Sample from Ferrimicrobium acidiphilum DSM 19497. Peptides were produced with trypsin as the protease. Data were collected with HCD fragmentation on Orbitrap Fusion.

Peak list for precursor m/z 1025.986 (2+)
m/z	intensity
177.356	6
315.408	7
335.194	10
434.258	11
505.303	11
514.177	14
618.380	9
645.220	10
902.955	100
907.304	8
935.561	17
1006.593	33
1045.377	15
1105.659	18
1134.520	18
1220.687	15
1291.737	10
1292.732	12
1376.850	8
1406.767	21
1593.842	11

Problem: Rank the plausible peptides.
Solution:
* MDPDGEDADVAGFLLAVSTK (confidence 0.99)

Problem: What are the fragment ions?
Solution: 335.194: y3 | 434.258: y4 | 505.303: y5 | 618.380: y6 | 935.561: y9 | 1006.593: y10 | 1105.659: y11 | 1220.687: y12 | 1291.737: y13 | 1406.767: y14 | 902.955: y18^2+ | 645.220: b6 | 1045.377: b10 | 514.177: internal PDGED | 1292.732: y13 M+1

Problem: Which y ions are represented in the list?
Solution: y3, y4, y5, y6, y9, y10, y11, y12, y13, y14 and y18.

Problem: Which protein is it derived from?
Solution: Ribosomal RNA small subunit methyltransferase H (rsmH, A0A0D8FU39), residues 158 to 177.

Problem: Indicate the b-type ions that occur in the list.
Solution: b6 and b10.